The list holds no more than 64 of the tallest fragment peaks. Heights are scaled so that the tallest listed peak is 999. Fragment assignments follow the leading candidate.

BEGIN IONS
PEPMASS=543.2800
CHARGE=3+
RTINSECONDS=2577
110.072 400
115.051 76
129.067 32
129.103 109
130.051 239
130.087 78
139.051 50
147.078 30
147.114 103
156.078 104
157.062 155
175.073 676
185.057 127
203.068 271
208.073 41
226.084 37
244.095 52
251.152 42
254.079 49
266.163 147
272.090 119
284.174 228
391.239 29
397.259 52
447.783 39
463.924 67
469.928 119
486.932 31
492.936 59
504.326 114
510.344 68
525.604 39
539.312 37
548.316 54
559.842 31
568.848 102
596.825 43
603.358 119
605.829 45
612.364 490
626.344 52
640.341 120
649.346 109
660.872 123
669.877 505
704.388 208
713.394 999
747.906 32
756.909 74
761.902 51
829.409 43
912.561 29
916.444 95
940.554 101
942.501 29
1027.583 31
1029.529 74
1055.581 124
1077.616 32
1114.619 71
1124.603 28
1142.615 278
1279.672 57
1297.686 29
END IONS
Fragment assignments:
ion	m/z
y1 +K	147.114
y2 +H	284.174
y3 +L	397.259
y4 +I	510.344
y6^2+ +RD	391.239
y7^2+ +L	447.783
y8^2+ +L	504.326
y9^2+ +E	568.848
y10^2+ +S	612.364
y11^2+ +D	669.877
y12^2+ +S	713.394
y13^2+ +S	756.909
b2 +DS	203.068
y1-18	129.103
y1-17	130.087
y2-18	266.163
y9-18^2+	559.842
y10-18^2+	603.358
y11-18^2+	660.872
y12-18^2+	704.388
y13-18^2+	747.906
b2-18	185.057
b3-18	272.090
a2	175.073
int LH	251.152
immonium H	110.072
Proposed peptide: DSSDSELLRDILHK [0.90]
Mods: none
Formula: C68H114N20O26
Theoretical neutral mass: 1626.8213 Da
Precursor mass error: -1.9 ppm
Source protein: Protein-lysine N-methyltransferase EEF2KMT (EEF2KMT, Q96G04)
Location: 40-53
Taxon: Homo sapiens
Residues the ladder does not order: R9-D10

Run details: Sampled organism(s): Homo sapiens. Digestion was done with trypsin. How were the ions fragmented? By HCD.